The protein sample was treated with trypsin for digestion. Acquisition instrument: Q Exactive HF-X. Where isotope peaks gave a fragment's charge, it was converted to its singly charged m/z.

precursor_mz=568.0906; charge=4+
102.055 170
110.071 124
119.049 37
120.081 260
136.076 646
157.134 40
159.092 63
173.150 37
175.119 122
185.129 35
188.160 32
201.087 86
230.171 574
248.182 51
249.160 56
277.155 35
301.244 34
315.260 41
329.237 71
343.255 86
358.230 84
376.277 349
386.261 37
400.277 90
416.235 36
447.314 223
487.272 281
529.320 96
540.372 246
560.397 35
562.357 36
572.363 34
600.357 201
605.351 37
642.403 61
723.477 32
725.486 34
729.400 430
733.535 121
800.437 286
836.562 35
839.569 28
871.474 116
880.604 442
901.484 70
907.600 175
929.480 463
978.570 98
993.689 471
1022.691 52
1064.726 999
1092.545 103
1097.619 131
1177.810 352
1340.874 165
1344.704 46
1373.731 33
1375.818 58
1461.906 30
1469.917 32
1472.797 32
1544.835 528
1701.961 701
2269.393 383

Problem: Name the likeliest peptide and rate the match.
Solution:
  [+229.1629]-QELEAEYLAIFK[+229.1629]K[+229.1629] (confidence 99%)

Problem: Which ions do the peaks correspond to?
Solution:
102.055,Imm-E
120.081,Imm-F
136.076,Imm-Y
157.134,int. LA-CO
185.129,int. LA
201.087,int. EA
230.171,cleaved tag
249.160,int. YL-CO
277.155,int. YL
358.230,b1
376.277,y1
487.272,b2
572.363,a3
600.357,b3
729.400,b4
733.535,y2
800.437,b5
880.604,y3
901.484,a6
929.480,b6
993.689,y4
1064.726,y5
1092.545,b7
1177.810,y6
1340.874,y7
1469.917,y8

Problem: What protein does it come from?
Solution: Sorting nexin-6 (SNX6, Q9UNH7), residues 127 to 139; the same sequence is also encoded elsewhere (other genes: 1).

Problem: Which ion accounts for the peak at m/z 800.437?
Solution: What appears at m/z 800.437 is b5, namely the first 5 residues (QELEA), charge 1+.